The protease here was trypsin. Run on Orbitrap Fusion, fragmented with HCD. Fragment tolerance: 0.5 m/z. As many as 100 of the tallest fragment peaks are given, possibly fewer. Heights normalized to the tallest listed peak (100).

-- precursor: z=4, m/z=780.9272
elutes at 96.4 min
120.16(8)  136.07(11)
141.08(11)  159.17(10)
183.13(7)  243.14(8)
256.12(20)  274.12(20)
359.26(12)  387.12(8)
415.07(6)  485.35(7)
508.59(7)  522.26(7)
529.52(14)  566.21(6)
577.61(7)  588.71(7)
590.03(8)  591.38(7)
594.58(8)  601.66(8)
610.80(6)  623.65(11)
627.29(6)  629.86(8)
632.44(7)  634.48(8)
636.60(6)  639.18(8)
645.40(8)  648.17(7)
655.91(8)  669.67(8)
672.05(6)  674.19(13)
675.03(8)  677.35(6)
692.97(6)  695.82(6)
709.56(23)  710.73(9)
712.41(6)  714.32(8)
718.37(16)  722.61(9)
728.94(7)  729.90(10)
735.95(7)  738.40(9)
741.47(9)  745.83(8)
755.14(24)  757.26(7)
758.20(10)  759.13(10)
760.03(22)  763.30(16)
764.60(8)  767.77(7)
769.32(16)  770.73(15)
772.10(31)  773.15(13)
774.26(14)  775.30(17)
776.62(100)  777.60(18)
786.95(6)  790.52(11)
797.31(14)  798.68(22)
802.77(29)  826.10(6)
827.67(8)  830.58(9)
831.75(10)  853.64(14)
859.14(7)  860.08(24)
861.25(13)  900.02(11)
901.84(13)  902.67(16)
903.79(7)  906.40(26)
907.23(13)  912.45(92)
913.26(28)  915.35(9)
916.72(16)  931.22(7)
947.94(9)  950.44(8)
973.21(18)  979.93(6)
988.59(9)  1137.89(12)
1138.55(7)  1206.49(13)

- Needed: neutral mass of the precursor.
  Take the m/z, subtract 1.00728, multiply what remains by 4, and you get 3119.680 Da.

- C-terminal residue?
  Lysine (K).

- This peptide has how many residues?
  Residue count: 29.

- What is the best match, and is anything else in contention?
  GTDIPILHTVELLDWATGGPRPEALAHLK
Conf.: very strong

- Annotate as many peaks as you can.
  141.08 -> b2-18; 256.12 -> b3-18; 274.12 -> b3; 387.12 -> b4; 623.65 -> y12^2+; 634.48 -> y6-18; 645.40 -> b12^2+; 709.56 -> y14^2+; 776.62 -> precursor-18^4+; 802.77 -> y15^2+; 860.08 -> y16^2+; 912.45 -> y25^3+; 916.72 -> y17^2+; 973.21 -> y18^2+; 1137.89 -> y21^2+; 1206.49 -> y22^2+

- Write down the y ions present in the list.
  y12, y14, y15, y16, y17, y18, y21, y22 and y25.

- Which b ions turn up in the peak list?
  b3, b4 and b12.